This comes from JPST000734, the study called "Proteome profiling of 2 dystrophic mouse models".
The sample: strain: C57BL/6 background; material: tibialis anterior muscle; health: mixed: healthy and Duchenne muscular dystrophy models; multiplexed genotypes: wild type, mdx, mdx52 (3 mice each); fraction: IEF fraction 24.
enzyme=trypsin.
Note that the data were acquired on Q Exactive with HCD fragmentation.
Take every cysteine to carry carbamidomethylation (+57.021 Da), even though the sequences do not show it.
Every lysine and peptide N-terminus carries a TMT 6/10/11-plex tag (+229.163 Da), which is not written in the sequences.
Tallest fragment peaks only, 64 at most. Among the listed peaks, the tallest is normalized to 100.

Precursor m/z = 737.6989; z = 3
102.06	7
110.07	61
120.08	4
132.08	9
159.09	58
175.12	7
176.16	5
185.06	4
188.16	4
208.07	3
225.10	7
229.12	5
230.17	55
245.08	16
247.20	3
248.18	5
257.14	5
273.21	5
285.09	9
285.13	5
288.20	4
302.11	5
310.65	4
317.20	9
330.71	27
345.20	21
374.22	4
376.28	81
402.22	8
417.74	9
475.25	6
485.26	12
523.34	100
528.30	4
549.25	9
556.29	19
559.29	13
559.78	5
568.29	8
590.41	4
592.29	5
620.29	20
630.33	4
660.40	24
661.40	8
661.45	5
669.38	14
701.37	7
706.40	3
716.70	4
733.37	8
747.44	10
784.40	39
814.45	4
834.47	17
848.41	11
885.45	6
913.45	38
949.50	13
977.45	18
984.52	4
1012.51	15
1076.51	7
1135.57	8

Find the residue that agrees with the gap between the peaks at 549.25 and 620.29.
The spacing of 71.04 matches alanine (A), whose residue mass is 71.04.

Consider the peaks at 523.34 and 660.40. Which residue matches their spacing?
They sit 137.06 apart, and that matches histidine (H) (residue mass 137.06).

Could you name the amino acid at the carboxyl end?
It is lysine (K).

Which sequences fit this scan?
DGM[+15.9949]ALDEVWDSSHFK (near certain, 99%)

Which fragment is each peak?
y(1) at 376.28 | y(2) at 523.34 | y(3) at 660.40 | y(3)(2+) at 330.71 | y(4) at 747.44 | y(4)(2+) at 374.22 | y(5) at 834.47 | y(5)(2+) at 417.74 | y(6) at 949.50 | y(6)(2+) at 475.25 | y(7) at 1135.57 | y(7)(2+) at 568.29 | b(1) at 345.20 | b(2) at 402.22 | b(3) at 549.25 | b(4) at 620.29 | b(5) at 733.37 | b(6) at 848.41 | b(7) at 977.45 | b(8) at 1076.51 | y(7)-NH3(2+) at 559.78 | b(3)-CH4SO at 485.26 | b(4)-CH4SO at 556.29 | b(5)-CH4SO at 669.38 | b(6)-CH4SO at 784.40 | b(7)-CH4SO at 913.45 | b(8)-CH4SO at 1012.51 | a(1) at 317.20 | a(4) at 592.29 | SH internal at 225.10 | LD internal at 229.12 | DE internal at 245.08 | HF-CO internal at 257.14 | HF internal at 285.13 | WD internal at 302.11 | imm(E) at 102.06 | imm(H) at 110.07 | imm(F) at 120.08 | imm(W) at 159.09 | tag ion at 230.17

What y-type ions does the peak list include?
y1, y2, y3, y4, y5, y6 and y7.